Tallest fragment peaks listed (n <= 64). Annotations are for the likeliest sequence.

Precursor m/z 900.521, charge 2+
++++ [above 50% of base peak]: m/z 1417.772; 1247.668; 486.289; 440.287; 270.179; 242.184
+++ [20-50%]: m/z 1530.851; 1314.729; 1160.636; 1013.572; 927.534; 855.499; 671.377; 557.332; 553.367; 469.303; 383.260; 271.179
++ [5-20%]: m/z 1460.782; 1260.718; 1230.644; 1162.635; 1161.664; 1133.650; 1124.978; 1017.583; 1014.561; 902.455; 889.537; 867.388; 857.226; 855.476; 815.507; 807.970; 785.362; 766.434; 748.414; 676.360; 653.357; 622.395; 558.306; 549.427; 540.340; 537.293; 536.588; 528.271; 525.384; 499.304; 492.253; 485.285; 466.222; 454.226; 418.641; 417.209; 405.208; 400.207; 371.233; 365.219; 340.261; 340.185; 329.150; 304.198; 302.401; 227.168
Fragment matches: y4 486.29 | y5 557.33 | y6 671.38 | y8 855.50 | y10 1013.57 | y11 1160.64 | y12 1247.67 | y14 1417.77 | y15 1530.85 | b2 270.18 | b3 383.26 | b4 440.29 | b5 553.37 | b13 1314.73 | y3-H2O 371.23 | y6-H2O 653.36 | y7-H2O 766.43 | y12-NH3 1230.64 | b6-H2O 622.40 | b9-H2O 927.53 | a2 242.18 | int(PIE) 340.19
Interpretation: [+57.0215]-LVLGLSFSAALNAPIEK, probability 0.70
Observed mass: 1799.027 Da

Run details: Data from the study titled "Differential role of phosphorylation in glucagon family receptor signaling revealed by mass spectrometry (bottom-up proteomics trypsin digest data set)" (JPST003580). The sample derives from Homo sapiens. Proteins were proteolysed with trypsin.